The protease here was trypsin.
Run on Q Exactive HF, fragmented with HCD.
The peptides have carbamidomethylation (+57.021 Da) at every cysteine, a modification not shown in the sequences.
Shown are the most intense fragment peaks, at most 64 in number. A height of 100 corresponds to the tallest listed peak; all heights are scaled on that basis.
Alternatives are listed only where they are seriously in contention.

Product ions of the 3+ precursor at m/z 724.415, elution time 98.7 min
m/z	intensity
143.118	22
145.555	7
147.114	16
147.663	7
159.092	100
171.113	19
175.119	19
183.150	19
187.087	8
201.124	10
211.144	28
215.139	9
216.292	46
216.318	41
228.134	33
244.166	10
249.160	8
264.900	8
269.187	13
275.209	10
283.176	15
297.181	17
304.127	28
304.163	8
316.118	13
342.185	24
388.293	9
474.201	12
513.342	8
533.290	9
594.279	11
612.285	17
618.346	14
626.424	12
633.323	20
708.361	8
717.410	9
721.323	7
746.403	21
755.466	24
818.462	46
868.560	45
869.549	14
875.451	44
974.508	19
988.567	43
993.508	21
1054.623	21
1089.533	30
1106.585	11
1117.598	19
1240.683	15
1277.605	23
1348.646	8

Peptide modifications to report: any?
No, nothing to report.

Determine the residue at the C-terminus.
K, lysine.

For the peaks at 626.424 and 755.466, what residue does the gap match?
The interval measures 129.042 and matches glutamate (E), residue mass 129.043.

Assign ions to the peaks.
Imm-W 159.092
y7 818.462
b8 868.560
y9 988.567
b7 755.466
b9 1054.623
y10 1117.598
y1 147.114
b11 1240.683
y5 618.346
b6 626.424
y2 275.209
y6 717.410
y3 388.293
b5 513.342

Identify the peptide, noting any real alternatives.
  KGLTLIELWEGLTVDDIKK (confidence 0.99)
Probable second peptide in the scan: VAGMDVELTVEER, charge 2, m/z 724.36; its peaks: b2 171.113, y1 175.119, b3 228.134, y2 304.163, b5 474.201, y5 633.323, y6 746.403, y7 875.451, y11 1277.605, y12 1348.646